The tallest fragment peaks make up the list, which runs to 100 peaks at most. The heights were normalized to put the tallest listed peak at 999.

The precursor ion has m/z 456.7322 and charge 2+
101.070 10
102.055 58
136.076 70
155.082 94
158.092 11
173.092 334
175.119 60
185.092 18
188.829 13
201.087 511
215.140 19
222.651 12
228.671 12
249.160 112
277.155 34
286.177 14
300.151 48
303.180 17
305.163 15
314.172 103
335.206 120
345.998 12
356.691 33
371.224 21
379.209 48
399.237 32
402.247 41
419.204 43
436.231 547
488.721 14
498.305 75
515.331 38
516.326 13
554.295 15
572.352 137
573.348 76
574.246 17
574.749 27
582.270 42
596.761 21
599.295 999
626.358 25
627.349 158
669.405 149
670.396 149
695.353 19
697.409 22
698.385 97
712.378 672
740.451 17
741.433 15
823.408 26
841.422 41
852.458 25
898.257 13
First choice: AEIYGGFR - 99%
Modifications: none | Elemental formula: C42H61N11O12 | Calculated mass: 911.4501 Da | Intensity explained: 72% | Bond coverage: 6 of 7 | Protein's organism: Ferrimicrobium acidiphilum | Neutral mass: 911.450 Da | Specificity: one end was not made by the enzyme | Order not fixed by the main ion series: G6-F7
Fragment annotation: {"immonium E": 102.06, "immonium Y": 136.08, "y1-NH3": 158.09, "a2": 173.09, "y1": 175.12, "b2": 201.09, "internal IY-CO": 249.16, "internal IY": 277.16, "a3": 286.18, "y5^2+": 300.15, "y2-NH3": 305.16, "b3": 314.17, "y6^2+": 356.69, "y3": 379.21, "y4-NH3": 419.20, "y4": 436.23, "y5-NH3": 582.27, "y5": 599.30, "y6-NH3": 695.35, "y6": 712.38, "y7-H2O": 823.41, "y7": 841.42}

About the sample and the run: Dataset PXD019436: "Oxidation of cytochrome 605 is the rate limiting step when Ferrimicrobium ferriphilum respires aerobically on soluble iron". Derived from Ferrimicrobium acidiphilum DSM 19497. Conditions of this sample: strain: DSM 19497; material: cells. Protease for the digest: trypsin. Instrument: Orbitrap Fusion, HCD.